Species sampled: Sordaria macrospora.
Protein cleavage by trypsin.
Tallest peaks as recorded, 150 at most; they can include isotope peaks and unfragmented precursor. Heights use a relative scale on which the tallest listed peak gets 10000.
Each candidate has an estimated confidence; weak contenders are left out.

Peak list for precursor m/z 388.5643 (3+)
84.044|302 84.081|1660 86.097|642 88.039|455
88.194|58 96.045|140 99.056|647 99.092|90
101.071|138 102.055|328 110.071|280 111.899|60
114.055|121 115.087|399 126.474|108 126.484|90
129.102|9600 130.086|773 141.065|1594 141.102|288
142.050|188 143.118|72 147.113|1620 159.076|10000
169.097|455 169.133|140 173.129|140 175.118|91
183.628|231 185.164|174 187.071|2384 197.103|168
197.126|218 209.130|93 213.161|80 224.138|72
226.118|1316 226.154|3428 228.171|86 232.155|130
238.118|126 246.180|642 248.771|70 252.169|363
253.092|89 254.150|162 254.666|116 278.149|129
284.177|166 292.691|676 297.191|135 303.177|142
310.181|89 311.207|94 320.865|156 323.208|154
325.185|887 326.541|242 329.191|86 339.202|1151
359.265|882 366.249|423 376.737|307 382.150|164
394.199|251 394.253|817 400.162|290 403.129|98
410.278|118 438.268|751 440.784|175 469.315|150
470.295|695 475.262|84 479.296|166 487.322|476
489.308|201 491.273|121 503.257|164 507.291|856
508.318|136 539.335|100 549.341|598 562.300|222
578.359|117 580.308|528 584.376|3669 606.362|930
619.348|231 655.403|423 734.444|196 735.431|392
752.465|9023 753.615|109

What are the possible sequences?
DAPKPAPQIVK (confident, 99%)

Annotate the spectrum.
* 84.044 = immonium Q-NH3
* 84.081 = immonium K-NH3
* 86.097 = immonium L/I
* 88.039 = a1
* 101.071 = immonium Q
* 129.102 = y1-H2O
* 130.086 = y1-NH3
* 141.102 = internal AP-CO
* 147.113 = y1
* 159.076 = a2
* 169.097 = internal AP
* 185.164 = internal IV-CO
* 187.071 = b2
* 213.161 = internal IV
* 226.118 = internal PQ
* 226.154 = internal PK
* 228.171 = y2-H2O
* 246.180 = y2
* 284.177 = y5-NH3(2+)
* 292.691 = y5(2+)
* 297.191 = internal APK
* 323.208 = internal PKP
* 326.541 = y9(3+)
* 339.202 = internal PQI
* 359.265 = y3
* 376.737 = y7(2+)
* 438.268 = internal PQIV
* 440.784 = y8(2+)
* 469.315 = y4-H2O
* 470.295 = y4-NH3
* 487.322 = y4
* 489.308 = y9(2+)
* 507.291 = internal PAPQI
* 562.300 = b6-H2O
* 580.308 = b6
* 584.376 = y5
* 606.362 = internal PAPQIV
* 752.465 = y7